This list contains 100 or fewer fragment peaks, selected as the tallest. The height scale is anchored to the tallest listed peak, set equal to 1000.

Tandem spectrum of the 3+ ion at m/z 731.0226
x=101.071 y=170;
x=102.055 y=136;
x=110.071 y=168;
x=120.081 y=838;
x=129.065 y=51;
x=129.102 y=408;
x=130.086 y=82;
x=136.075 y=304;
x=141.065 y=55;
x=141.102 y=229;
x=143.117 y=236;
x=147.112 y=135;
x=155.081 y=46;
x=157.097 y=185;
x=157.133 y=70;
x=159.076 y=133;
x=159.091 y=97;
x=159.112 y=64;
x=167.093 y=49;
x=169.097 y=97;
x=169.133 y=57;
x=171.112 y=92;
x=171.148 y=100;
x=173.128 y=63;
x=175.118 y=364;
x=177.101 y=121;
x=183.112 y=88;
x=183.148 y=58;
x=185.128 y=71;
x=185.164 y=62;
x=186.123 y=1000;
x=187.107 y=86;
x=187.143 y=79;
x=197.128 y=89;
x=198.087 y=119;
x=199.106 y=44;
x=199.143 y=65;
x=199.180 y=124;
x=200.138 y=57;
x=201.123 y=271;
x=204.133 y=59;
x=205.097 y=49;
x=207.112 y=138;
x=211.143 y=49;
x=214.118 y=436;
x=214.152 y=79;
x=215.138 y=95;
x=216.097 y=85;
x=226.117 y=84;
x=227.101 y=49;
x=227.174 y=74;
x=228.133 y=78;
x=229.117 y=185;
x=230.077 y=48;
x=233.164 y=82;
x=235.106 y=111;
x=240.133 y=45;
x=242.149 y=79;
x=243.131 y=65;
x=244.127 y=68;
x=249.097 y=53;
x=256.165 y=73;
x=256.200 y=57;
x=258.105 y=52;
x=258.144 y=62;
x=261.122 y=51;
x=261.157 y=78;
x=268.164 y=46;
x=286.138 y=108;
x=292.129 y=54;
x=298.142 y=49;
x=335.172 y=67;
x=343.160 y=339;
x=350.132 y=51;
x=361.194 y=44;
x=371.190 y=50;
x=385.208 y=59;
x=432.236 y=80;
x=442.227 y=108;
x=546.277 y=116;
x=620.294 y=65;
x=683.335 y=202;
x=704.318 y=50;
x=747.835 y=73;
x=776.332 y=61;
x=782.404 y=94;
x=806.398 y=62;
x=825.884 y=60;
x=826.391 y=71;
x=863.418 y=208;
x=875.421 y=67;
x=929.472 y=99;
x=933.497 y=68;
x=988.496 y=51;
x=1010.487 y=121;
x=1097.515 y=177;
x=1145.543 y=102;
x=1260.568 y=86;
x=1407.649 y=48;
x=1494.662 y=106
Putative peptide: [+57.0215]-GVEVVGVSFDSEFVHNAWR
How sure: 0.65
Explained peaks: 102.055 -> imm. E | 110.071 -> imm. H | 120.081 -> imm. F | 159.091 -> imm. W | 175.118 -> y1 | 186.123 -> a2 | 214.118 -> b2 | 226.117 -> int. GVS-H2O | 244.127 -> int. GVS | 256.165 -> int. VVG | 343.160 -> b3 | 350.132 -> int. SFD | 361.194 -> y2 | 385.208 -> int. EVVG | 432.236 -> y3 | 442.227 -> b4 | 546.277 -> y4 | 683.335 -> y5 | 704.318 -> y11²⁺ | 747.835 -> y12²⁺ | 782.404 -> y6 | 825.884 -> y14²⁺ | 826.391 -> y14²⁺+i | 875.421 -> y15²⁺ | 929.472 -> y7 | 1145.543 -> y9 | 1260.568 -> y10 | 1407.649 -> y11 | 1494.662 -> y12

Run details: The digestion used trypsin. MS2 spectra: HCD, acquired on Q Exactive HF.